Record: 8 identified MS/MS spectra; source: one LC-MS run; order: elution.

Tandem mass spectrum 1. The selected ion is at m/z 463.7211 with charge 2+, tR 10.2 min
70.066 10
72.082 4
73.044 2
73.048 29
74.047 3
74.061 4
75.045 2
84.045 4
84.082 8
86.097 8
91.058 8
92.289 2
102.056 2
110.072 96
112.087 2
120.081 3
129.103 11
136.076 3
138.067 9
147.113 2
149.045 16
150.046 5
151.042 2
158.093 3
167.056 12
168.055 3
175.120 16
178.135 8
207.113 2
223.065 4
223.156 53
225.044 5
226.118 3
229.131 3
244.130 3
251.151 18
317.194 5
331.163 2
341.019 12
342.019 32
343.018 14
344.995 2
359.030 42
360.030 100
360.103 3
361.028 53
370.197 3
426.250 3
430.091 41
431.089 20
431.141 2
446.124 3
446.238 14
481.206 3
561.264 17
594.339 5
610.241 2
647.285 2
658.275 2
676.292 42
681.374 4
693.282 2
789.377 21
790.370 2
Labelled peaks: 84.045 (imm(E-H2O)), 86.097 (imm(L/I)), 102.056 (imm(E)), 110.072 (imm(H)), 112.087 (imm(R-NH3)), 158.093 (y1-NH3), 175.120 (y1), 223.156 (a2), 229.131 (y2-NH3), 251.151 (b2), 317.194 (y3), 360.103 (internal-DDE), 431.141 (internal-DDEA), 446.238 (y4), 481.206 (b4), 561.264 (y5), 658.275 (y6-H2O), 676.292 (y6), 789.377 (y7)
Call: HIDDEAAR (99%)
Share of listed intensity explained: 38% | Cleavages seen: 6 of 7

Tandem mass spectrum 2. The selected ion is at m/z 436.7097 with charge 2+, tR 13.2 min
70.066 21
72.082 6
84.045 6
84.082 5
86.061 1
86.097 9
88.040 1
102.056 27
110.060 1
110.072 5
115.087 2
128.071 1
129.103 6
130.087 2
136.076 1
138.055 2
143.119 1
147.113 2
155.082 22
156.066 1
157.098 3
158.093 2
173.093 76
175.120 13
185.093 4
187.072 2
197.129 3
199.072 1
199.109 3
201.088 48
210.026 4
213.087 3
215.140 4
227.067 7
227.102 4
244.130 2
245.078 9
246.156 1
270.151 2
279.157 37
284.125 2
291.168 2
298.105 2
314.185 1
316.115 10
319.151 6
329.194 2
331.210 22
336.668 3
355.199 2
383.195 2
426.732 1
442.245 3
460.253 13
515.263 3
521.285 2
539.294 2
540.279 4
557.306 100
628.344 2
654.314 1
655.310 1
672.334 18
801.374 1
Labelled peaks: 70.066 (imm(P)), 72.082 (imm(V)), 84.045 (imm(E-H2O)), 88.040 (imm(D)), 102.056 (imm(E)), 129.103 (internal-GV-CO), 157.098 (internal-GV), 158.093 (y1-NH3), 173.093 (a2), 175.120 (y1), 185.093 (internal-DP-CO), 187.072 (internal-EG), 199.109 (internal-PE-CO), 201.088 (b2), 213.087 (internal-DP), 227.067 (internal-ED-H2O), 227.102 (internal-PE), 245.078 (internal-ED), 270.151 (y5-H2O++), 279.157 (y5++), 284.125 (internal-PEG), 298.105 (b3-H2O), 314.185 (y3-NH3), 316.115 (b3), 331.210 (y3), 336.668 (y6++), 383.195 (internal-PEGV), 442.245 (y4-H2O), 460.253 (y4), 539.294 (y5-H2O), 540.279 (y5-NH3), 557.306 (y5), 655.310 (y6-NH3), 672.334 (y6), 801.374 (y7)
Call: AEDPEGVR (99%)
Share of listed intensity explained: 83% | Cleavages seen: 6 of 7

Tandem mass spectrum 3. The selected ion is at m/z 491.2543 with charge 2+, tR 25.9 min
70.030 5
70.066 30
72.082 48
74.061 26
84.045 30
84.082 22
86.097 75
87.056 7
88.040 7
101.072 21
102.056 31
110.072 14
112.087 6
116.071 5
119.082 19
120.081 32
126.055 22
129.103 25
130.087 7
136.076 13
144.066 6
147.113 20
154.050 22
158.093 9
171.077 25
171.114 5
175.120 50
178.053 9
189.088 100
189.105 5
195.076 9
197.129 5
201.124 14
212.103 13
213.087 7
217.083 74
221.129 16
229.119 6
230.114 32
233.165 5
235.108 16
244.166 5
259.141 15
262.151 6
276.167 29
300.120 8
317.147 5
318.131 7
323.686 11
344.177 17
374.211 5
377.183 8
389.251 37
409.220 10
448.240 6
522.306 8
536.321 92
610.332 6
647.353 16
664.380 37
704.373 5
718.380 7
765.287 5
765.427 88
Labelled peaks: 74.061 (imm(T)), 84.045 (imm(E-H2O)), 86.097 (imm(L/I)), 101.072 (imm(Q)), 102.056 (imm(E)), 112.087 (imm(R-NH3)), 120.081 (imm(F)), 158.093 (y1-NH3), 175.120 (y1), 189.088 (a2), 212.103 (internal-TQ-H2O), 217.083 (b2), 230.114 (internal-TQ), 259.141 (y2-NH3), 276.167 (y2), 300.120 (b3-H2O), 318.131 (b3), 323.686 (y5-H2O++), 374.211 (y6-H2O++), 377.183 (internal-TQF), 389.251 (y3), 536.321 (y4), 647.353 (y5-NH3), 664.380 (y5), 765.427 (y6)
Call: SETQFITR (99%)
Share of listed intensity explained: 64% | Cleavages seen: 6 of 7

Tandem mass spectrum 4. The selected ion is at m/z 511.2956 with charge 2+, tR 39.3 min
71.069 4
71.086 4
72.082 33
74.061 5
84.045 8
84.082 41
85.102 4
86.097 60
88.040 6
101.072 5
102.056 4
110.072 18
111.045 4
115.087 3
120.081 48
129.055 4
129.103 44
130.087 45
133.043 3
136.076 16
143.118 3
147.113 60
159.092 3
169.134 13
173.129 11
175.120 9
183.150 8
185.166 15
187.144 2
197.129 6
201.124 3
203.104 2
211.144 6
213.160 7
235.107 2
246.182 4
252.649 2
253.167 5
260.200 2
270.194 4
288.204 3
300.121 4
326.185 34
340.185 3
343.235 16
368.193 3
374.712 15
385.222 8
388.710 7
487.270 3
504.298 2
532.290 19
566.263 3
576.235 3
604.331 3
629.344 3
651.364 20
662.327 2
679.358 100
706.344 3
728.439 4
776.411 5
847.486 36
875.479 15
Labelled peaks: 72.082 (imm(V)), 84.082 (imm(K-NH3)), 86.097 (imm(L/I)), 88.040 (imm(D)), 120.081 (imm(F)), 129.103 (y1-H2O), 130.087 (y1-NH3), 147.113 (y1), 169.134 (internal-PV-CO), 197.129 (internal-PV), 246.182 (y2), 253.167 (b2-NH3), 270.194 (b2), 340.185 (b5++), 343.235 (y3), 368.193 (b3-NH3), 385.222 (b3), 388.710 (b6++), 504.298 (a4), 532.290 (b4), 651.364 (a5), 662.327 (b5-NH3), 679.358 (b5), 776.411 (b6), 847.486 (a7), 875.479 (b7)
Call: LRDFFPVK (99%)
Share of listed intensity explained: 72% | Cleavages seen: 6 of 7

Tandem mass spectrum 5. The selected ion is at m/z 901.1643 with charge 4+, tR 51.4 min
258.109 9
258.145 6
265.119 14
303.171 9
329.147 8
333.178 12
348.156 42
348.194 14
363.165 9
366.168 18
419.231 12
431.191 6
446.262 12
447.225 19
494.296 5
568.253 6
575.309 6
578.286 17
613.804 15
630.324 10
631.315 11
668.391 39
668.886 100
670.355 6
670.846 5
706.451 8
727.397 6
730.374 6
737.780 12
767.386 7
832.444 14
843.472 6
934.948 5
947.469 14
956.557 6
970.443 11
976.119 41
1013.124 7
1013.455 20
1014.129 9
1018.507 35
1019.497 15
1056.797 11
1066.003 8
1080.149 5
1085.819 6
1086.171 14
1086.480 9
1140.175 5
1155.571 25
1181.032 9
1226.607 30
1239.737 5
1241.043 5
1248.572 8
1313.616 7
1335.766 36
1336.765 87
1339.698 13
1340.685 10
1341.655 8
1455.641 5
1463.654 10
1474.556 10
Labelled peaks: 258.145 (y2-H2O), 329.147 (internal-AQE), 333.178 (y3), 348.194 (b3), 363.165 (internal-YAQ), 419.231 (b4), 431.191 (internal-EPGF), 446.262 (y4), 568.253 (internal-PGFEH), 575.309 (y5), 578.286 (y11++), 613.804 (y12++), 670.355 (y13++), 727.397 (y7-H2O), 832.444 (y8), 934.948 (y18++), 947.469 (y9), 976.119 (y27+++), 1018.507 (y10), 1155.571 (y11), 1226.607 (y12), 1248.572 (y23++), 1339.698 (y13), 1455.641 (b13-NH3), 1463.654 (y27++)
Call: IAYAQEPGFEHNDNFGDEDIIAHADSLGELGEK (90%)
Share of listed intensity explained: 35% | Cleavages seen: 14 of 32

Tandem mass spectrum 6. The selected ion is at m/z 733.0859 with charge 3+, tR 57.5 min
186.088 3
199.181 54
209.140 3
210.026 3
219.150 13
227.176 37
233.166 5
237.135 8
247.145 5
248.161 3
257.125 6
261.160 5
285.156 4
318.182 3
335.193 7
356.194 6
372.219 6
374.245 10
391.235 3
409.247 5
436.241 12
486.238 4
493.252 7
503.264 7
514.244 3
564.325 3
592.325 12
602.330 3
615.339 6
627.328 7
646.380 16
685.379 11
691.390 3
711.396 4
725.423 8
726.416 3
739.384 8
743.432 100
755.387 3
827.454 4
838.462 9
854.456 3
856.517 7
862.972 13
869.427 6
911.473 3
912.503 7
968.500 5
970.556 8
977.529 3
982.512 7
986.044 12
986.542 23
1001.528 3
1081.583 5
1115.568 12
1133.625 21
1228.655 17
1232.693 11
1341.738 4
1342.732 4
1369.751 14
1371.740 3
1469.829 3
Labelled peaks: 186.088 (internal-AN), 199.181 (a2), 209.140 (internal-VH-CO), 219.150 (internal-FV-CO), 227.176 (b2), 233.166 (internal-LF-CO), 237.135 (internal-VH), 247.145 (internal-FV), 248.161 (y2), 257.125 (internal-ANA), 261.160 (internal-LF), 285.156 (internal-VAN), 318.182 (internal-FVA), 335.193 (y3), 356.194 (internal-VANA), 372.219 (y7++), 374.245 (b3), 409.247 (internal-PPLT), 436.241 (y4), 514.244 (internal-HVYN), 646.380 (y6), 685.379 (y12++), 725.423 (y7-H2O), 743.432 (y7), 827.454 (y15++), 854.456 (y16-NH3++), 856.517 (y8), 862.972 (y16++), 912.503 (y17++), 970.556 (y9), 977.529 (y18-NH3++), 986.044 (y18++), 986.542 (y18++ M+1), 1133.625 (y10), 1232.693 (y11), 1341.738 (b12), 1342.732 (b12 M+1), 1369.751 (y12)
Call: ILFVANAVHVYNIPPLTSTK (99%)
Share of listed intensity explained: 76% | Cleavages seen: 14 of 19

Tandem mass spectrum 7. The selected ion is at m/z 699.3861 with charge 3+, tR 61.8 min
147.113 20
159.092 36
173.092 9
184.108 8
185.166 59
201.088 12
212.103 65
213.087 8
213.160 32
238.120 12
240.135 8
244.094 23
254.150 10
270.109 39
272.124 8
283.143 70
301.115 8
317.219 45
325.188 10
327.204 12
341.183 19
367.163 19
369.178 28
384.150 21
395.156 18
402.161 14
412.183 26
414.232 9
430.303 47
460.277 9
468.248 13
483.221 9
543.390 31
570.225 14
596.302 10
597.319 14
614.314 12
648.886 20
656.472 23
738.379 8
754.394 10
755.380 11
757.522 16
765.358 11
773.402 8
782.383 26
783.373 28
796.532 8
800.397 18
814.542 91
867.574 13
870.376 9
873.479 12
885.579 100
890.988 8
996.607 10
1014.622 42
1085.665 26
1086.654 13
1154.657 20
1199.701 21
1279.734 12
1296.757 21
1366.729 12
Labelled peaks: 147.113 (y1), 159.092 (imm(W)), 173.092 (internal-AE-CO), 184.108 (internal-PN-CO), 185.166 (a2), 201.088 (internal-AE), 212.103 (internal-PN), 213.160 (b2), 244.094 (internal-NE), 272.124 (internal-AEA), 283.143 (internal-PNA), 301.115 (internal-NEG), 317.219 (y3), 327.204 (b3), 402.161 (internal-NEGT), 412.183 (internal-PNAE), 430.303 (y4), 483.221 (internal-PNAEA), 543.390 (y5), 596.302 (b6-H2O), 614.314 (b6), 648.886 (y13++), 656.472 (y6), 757.522 (y7), 782.383 (b7-H2O), 783.373 (b7-NH3), 796.532 (y8-H2O), 800.397 (b7), 814.542 (y8), 867.574 (y9-H2O), 885.579 (y9), 996.607 (y10-H2O), 1014.622 (y10), 1085.665 (y11), 1199.701 (y12), 1279.734 (y13-NH3), 1296.757 (y13)
Call: LVNEGTWPNAEAGTLILGLK (99%)
Share of listed intensity explained: 73% | Cleavages seen: 15 of 19

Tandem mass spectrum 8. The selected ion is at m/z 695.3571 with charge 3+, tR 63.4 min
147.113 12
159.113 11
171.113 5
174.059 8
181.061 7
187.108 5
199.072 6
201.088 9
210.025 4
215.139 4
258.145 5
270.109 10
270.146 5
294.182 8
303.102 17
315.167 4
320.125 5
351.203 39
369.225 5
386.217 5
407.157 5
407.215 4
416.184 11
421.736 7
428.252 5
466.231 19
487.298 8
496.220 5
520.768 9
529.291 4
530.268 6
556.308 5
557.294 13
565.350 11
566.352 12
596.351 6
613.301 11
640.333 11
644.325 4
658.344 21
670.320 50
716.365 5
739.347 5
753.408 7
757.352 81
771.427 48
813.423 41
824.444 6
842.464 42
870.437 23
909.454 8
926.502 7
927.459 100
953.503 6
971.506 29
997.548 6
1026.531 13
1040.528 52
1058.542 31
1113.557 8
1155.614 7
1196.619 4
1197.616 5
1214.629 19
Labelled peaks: 147.113 (y1), 159.113 (internal-SV-CO), 171.113 (internal-GL), 187.108 (internal-SV), 201.088 (internal-AE), 215.139 (internal-TL), 258.145 (internal-GLS), 270.146 (b5-H2O++), 294.182 (y2), 315.167 (b3), 320.125 (internal-GFD), 351.203 (y3), 386.217 (b7++), 407.157 (internal-SGFD), 421.736 (b8++), 428.252 (b4), 466.231 (y4), 520.768 (b10-H2O++), 557.294 (b5), 613.301 (y5), 640.333 (b6-H2O), 658.344 (b6), 670.320 (y6), 739.347 (y7-H2O), 757.352 (y7), 771.427 (b7), 842.464 (b8), 870.437 (y8), 909.454 (y9-H2O), 927.459 (y9), 953.503 (b9-H2O), 971.506 (b9), 1026.531 (y10), 1040.528 (b10-H2O), 1058.542 (b10), 1113.557 (y11), 1196.619 (b12-H2O), 1197.616 (b12-H2O M+1), 1214.629 (b12)
Call: KGELETLAESVGLSGFDGFK (99%)
Share of listed intensity explained: 78% | Cleavages seen: 17 of 19

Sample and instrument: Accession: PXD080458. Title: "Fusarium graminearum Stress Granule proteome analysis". Biological source: Fusarium graminearum. The sample: extract: stress granule-enriched fraction. Digestion enzyme: trypsin. Analysis was carried out on Q Exactive.